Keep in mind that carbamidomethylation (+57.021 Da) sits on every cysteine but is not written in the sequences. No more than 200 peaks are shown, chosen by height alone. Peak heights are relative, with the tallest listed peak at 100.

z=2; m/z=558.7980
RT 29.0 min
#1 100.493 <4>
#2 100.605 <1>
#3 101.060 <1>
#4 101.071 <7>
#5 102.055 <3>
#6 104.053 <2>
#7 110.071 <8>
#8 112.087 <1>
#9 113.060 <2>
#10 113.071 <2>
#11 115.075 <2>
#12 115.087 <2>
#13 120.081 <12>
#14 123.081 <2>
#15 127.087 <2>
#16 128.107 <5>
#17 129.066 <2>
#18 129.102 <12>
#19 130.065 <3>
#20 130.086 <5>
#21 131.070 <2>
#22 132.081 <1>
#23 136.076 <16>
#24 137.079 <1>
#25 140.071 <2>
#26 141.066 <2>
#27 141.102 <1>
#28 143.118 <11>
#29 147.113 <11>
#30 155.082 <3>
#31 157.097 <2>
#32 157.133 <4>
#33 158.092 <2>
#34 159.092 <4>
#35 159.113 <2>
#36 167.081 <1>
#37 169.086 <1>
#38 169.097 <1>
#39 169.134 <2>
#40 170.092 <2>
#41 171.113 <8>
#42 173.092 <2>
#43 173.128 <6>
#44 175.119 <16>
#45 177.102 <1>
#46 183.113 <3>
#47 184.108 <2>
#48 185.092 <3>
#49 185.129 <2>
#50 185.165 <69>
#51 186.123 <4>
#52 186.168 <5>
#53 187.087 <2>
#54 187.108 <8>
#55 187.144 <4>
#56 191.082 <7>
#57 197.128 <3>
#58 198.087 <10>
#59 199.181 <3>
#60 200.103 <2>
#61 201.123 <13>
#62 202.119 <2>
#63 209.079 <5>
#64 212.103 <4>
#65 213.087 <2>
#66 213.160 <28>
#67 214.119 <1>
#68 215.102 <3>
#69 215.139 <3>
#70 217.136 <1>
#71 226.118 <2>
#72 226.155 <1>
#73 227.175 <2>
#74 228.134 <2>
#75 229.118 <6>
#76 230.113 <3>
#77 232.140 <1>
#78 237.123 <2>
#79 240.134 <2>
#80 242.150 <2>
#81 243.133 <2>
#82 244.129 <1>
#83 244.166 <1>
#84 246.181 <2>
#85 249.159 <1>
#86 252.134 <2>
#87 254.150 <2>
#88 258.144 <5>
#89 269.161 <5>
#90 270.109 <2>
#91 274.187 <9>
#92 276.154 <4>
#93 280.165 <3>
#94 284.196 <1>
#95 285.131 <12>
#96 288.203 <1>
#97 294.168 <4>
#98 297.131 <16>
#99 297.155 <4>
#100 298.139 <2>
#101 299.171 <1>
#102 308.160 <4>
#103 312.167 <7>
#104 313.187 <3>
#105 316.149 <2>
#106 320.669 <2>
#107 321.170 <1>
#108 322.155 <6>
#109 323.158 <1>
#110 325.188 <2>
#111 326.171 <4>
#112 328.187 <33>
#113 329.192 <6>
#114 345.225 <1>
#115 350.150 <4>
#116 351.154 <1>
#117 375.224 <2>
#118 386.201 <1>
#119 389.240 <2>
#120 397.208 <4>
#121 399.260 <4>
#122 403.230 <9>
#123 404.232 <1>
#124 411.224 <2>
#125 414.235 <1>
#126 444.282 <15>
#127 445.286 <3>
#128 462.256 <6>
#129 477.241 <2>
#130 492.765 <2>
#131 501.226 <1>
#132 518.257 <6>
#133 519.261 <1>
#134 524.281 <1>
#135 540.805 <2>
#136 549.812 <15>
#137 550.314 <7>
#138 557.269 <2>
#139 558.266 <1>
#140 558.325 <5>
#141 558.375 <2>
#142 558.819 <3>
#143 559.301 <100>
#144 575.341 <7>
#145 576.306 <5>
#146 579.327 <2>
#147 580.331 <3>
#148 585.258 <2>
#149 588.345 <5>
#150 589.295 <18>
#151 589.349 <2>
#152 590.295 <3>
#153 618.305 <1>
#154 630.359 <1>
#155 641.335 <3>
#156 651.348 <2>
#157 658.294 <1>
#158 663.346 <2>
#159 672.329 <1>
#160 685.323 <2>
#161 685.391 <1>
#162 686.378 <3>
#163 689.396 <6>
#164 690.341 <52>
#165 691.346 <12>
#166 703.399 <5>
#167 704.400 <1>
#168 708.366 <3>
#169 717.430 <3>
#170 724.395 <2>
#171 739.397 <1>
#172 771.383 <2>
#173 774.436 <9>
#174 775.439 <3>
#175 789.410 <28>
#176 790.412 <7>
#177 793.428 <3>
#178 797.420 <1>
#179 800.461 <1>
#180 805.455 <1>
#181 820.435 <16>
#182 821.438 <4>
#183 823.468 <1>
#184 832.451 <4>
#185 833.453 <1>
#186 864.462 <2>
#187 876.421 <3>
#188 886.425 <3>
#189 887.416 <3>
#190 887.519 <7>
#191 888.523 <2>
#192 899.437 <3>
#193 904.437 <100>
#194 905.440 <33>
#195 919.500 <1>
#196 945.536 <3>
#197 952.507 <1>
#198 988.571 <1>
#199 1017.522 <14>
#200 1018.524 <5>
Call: VLDVTADEVR, almost certain
Calculated mass: 1115.5823 Da
Share of listed intensity explained: 45%
Backbone bonds with an ion: 9 of 9
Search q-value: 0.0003
Order not fixed by the main ion series: none
Fragment ions: immonium E = 102.06, immonium R-NH3 = 112.09, internal TA-H2O = 155.08, y1-NH3 = 158.09, internal TA = 173.09, internal VT-CO = 173.13, y1 = 175.12, internal VT-H2O = 183.11, a2 = 185.17, a2 13C = 186.17, internal DV-CO = 187.11, internal VT = 201.12, b2 = 213.16, internal DV = 215.10, internal LD = 229.12, y2 = 274.19, internal DVT-H2O = 298.14, internal DVT = 316.15, b3 = 328.19, b3 13C = 329.19, y3-NH3 = 386.20, y3 = 403.23, y3 13C = 404.23, y4-NH3 = 501.23, y4 = 518.26, y4 13C = 519.26, y5 = 589.30, y5 13C = 590.30, y6-H2O = 672.33, y6 = 690.34, y6 13C = 691.35, y7 = 789.41, y7 13C = 790.41, y8-H2O = 886.43, y8-NH3 = 887.42, y8 = 904.44, y8 13C = 905.44, y9 = 1017.52, y9 13C = 1018.52

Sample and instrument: Proteolysis was carried out with trypsin. MS/MS on Orbitrap Exploris 480, fragmentation by HCD.